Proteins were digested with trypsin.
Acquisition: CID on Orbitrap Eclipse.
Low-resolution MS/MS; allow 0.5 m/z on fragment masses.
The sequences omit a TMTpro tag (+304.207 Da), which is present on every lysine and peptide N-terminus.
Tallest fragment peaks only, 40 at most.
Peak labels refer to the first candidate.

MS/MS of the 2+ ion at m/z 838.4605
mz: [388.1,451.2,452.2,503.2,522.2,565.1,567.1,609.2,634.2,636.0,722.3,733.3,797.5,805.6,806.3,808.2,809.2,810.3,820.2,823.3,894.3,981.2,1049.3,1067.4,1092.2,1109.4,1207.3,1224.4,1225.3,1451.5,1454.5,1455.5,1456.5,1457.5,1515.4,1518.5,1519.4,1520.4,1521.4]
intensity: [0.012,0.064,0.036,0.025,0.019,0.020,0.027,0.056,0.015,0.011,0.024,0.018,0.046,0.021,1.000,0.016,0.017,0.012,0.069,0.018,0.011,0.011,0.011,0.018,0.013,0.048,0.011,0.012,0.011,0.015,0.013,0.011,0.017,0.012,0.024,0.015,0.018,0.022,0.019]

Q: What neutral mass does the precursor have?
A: From (m/z − 1.00728) × 2 we get 1674.906 Da.

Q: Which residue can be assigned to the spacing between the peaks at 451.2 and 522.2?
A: Here the gap is 71.0, a match for alanine (A) with its residue mass of 71.0.

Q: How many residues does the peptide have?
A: 10 amino acid residues.

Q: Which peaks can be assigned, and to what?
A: 451.2 = y1 +K, 522.2 = y2 +A, 609.2 = y3 +S, 722.3 = y4 +L, 1109.4 = y8, 567.1 = b2 +M[+15.9949]D, 1067.4 = b7, 806.3 = y5-17

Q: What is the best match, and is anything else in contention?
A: M[+15.9949]DQSATLSAK 0.99

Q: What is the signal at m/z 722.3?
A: m/z 722.3 corresponds to y4, i.e. the last 4 residues (LSAK), charge 1+.

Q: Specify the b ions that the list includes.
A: b2 and b7.

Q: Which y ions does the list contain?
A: y1, y2, y3, y4 and y8.